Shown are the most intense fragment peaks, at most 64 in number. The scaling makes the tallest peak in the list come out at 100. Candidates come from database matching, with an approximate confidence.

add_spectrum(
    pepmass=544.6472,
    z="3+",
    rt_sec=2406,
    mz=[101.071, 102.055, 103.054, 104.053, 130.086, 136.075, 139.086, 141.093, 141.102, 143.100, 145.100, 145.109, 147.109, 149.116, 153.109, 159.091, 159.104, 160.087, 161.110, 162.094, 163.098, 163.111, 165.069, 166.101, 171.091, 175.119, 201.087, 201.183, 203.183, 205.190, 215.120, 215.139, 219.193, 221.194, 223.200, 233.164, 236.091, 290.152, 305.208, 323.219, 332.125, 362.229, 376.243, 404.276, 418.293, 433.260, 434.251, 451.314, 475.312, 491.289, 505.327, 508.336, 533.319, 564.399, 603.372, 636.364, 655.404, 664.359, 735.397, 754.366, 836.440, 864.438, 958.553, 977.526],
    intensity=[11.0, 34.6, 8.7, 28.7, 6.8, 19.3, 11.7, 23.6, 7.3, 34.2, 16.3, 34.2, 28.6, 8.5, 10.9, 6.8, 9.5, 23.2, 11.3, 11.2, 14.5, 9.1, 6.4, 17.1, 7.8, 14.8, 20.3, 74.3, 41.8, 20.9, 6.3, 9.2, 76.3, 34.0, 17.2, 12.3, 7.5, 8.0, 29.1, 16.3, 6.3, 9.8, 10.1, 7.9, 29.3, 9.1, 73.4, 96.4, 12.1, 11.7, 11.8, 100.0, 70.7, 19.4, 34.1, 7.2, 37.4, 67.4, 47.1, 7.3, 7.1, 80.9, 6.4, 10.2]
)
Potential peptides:
#1 [iTRAQ8plex]-EVMAELFGK[iTRAQ8plex]	0.99
PTMs: an iTRAQ 8-plex tag on the N-terminus and an iTRAQ 8-plex tag on K9 | Elemental formula: C60[13C]14H122N16[15N]2O20S | Monoisotopic mass: 1630.9214 Da | Precursor mass error: -1.0 ppm | Matched intensity: 47% | From protein: Pyruvate dehydrogenase E1 component subunit alpha (pdhA, B0JTH0) | Measured neutral mass: 1630.920 Da | Termini: one end was not made by the enzyme
Peak identities:
- 102.055: immonium E
- 104.053: immonium M
- 201.087: int(AE)
- 305.208: whole tag
- 332.125: int(MAE)
- 434.251: b1
- 451.314: y1
- 505.327: a2
- 508.336: y2
- 533.319: b2
- 636.364: a3
- 655.404: y3
- 664.359: b3
- 735.397: b4
- 836.440: a5
- 864.438: b5
- 977.526: b6

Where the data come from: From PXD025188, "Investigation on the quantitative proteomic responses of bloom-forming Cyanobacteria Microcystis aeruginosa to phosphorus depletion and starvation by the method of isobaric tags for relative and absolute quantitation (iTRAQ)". Sample from Microcystis aeruginosa. The sample: strain: FACHB-905; material: cells; medium: BG-11 with varied phosphorus; time: 7 days; mixed conditions: phosphorus 5.4 mg/L (2 replicates), 0.054 mg/L (3 replicates), 0 mg/L (3 replicates); fraction: SCX fraction 7. Peptides were produced with trypsin as the protease. Instrument and fragmentation method: Q Exactive HF, HCD.